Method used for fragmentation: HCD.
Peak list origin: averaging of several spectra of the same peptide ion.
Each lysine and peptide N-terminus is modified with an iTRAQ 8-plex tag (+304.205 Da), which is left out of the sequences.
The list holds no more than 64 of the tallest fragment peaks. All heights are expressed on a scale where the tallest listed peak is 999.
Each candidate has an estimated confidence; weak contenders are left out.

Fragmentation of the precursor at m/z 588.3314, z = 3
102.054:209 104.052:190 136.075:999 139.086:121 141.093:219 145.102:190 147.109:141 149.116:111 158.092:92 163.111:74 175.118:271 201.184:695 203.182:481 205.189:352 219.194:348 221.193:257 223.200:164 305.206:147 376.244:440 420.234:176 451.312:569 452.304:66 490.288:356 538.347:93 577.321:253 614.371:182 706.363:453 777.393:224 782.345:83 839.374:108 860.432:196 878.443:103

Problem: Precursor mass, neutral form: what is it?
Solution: A neutral mass of 1761.972 Da follows from (m/z − 1.00728) × 3.

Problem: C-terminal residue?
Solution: Lysine (K)

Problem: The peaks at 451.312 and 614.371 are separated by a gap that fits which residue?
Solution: The observed gap, 163.059, agrees with the residue mass of tyrosine (Y), 163.063.

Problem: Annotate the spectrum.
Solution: 102.05 imm. E, 136.08 imm. Y, 305.21 whole tag, 376.24 b(1), 451.31 y(1), 490.29 b(2), 577.32 b(3), 614.37 y(2), 706.36 b(4), 777.39 b(5), 860.43 b(6)-H2O, 878.44 b(6)

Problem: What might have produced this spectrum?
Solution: ANSEATLGTYK (prob. 0.99)